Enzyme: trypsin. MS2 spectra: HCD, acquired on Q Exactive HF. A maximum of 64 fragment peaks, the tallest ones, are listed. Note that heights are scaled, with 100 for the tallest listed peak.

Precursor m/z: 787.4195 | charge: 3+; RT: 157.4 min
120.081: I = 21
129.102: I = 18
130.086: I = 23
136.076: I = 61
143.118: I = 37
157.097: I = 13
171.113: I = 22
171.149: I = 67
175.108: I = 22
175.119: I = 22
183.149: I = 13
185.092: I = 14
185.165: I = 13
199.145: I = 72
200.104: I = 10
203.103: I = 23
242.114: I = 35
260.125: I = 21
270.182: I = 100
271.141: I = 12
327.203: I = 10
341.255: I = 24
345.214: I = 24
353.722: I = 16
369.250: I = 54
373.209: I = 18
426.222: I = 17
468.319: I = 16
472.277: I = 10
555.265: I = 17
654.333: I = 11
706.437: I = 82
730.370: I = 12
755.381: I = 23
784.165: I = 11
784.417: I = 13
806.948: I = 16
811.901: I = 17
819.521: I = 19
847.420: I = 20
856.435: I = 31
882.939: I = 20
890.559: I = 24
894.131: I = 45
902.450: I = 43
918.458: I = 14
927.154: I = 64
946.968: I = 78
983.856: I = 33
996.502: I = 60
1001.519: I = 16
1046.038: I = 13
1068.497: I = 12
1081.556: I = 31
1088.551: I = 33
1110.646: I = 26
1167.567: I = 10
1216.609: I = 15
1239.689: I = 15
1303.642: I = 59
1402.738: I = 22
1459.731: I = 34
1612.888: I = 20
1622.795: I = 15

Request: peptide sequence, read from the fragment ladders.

Precursor (3+) at m/z 787.4195: neutral mass 2359.237 Da.

y series (read from the C-terminus; start 19.018, water plus a proton):
y1 175.119: +156.101 = R
y(n) 426.222: +251.103 = a gap, perhaps H + N
y(n) 555.265: +129.043 = E
y(n) 654.333: +99.068 = V
y(n) 755.381: +101.048 = T
y(n) 902.450: +147.069 = F
y(n) 1001.519: +99.069 = V
y(n) 1088.551: +87.032 = S
y(n) 1216.609: +128.058 = Q
y(n) 1303.642: +87.033 = S
y(n) 1459.731: +156.089 = a gap, perhaps R, or G + V
y(n) 1622.795: +163.064 = Y
Last y -> MH+ (whole peptide): 737.45 = a stretch of undetermined residues

The b-ion series, read from the N-terminus, with a start of 1.007 (one proton):
b2 199.145: +198.138 = possibly V + V
b3 270.182: +71.037 = A
b4 369.250: +99.068 = V
b5 468.319: +99.069 = V

Across the two ladders, b 468.319 to the complement of y 1622.795: 270.14 = a gap, perhaps N + R

Together the steps give <198.138>AVV<270.14>Y<156.089>SQSVFTVE<251.103>R, with each open stretch written as its mass.

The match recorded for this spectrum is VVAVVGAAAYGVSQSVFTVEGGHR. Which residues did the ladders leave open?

198.138 = VV (calculated 198.137)
270.14 = GAAA (calculated 270.133)
156.089 = GV (calculated 156.090)
251.103 = GGH (calculated 251.102)
The whole peptide comes to 2359.228 Da, against 2359.237 measured.

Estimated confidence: 99%
Peak labels: y1 +R (175.119), y4 +GGH (426.222), y5 +E (555.265), y6 +V (654.333), y7 +T (755.381), y8 +F (902.450), y9 +V (1001.519), y10 +S (1088.551), y11 +Q (1216.609), y12 +S (1303.642), y14 +GV (1459.731), y14^2 (730.370), y15 +Y (1622.795), y15^2 (811.901), y16^2 +A (847.420), y17^2 +A (882.939), y18^2 +A (918.458), y19^2 +G (946.968), y20^2 +V (996.502), y21^2 +V (1046.038), y22^2 +A (1081.556), b2 +VV (199.145), b3 +A (270.182), b4 +V (369.250), b5 +V (468.319), a2 (171.149), a4 (341.255), int VG-CO (129.102), int VA-CO (143.118), int VG (157.097), int VA (171.113), int GAA (200.104), int GAAA (271.141), int AVVG (327.203), immonium F (120.081), immonium Y (136.076)